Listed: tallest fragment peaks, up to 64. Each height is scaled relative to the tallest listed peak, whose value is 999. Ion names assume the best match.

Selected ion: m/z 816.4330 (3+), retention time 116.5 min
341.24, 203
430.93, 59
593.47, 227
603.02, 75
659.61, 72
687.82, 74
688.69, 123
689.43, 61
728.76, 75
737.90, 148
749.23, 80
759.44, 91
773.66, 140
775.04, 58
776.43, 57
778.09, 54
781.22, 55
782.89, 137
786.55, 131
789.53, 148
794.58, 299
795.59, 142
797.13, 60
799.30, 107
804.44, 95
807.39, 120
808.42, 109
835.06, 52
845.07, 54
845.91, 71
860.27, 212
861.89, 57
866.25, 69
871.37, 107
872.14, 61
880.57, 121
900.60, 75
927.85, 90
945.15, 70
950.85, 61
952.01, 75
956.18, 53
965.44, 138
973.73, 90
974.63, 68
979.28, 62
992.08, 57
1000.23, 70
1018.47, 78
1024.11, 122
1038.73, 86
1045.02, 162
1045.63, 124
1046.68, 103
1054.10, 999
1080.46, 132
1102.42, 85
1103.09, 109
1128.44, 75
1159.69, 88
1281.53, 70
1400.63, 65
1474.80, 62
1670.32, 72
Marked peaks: 341.24 is y3, 430.93 is y8^2, 688.69 is y13^2 or y6, 737.90 is b14^2, 759.44 is y7, 794.58 is b15^2, 845.07 is b16^2, 860.27 is y8, 871.37 is b8, 880.57 is b17^2, 945.15 is b18^2, 973.73 is y9, 974.63 is y9 13C, 1018.47 is b19^2, 1024.11 is y19^2, 1045.02 is b20-H2O^2, 1054.10 is b20^2, 1080.46 is y20^2, 1102.42 is b21^2, 1474.80 is b14
ID: SSLLQQTLEAGKFAITAEM(+15.99)APPK
Probability correct: 0.99
Modifications: oxidation on M19
Error: -0.2 ppm
Explained intensity: 46%
Protein match: Methylenetetrahydrofolate reductase (CPZ25_011925, A0A4P9C984)
Position in protein: 6-28
Organism: Eubacterium maltosivorans
Neutral mass: 2446.277 Da
Stretches of unproven order: S1-L3, Q5-L8, E9-A14, P22-K23

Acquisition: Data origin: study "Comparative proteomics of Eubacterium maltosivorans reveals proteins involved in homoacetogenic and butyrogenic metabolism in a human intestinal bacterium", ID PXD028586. The analysed material came from Eubacterium maltosivorans. The sample: material: cells; time: late exponential phase. Cleaved with trypsin. Acquired on LTQ Orbitrap with CID. Low-resolution MS/MS; allow 0.5 m/z on fragment masses.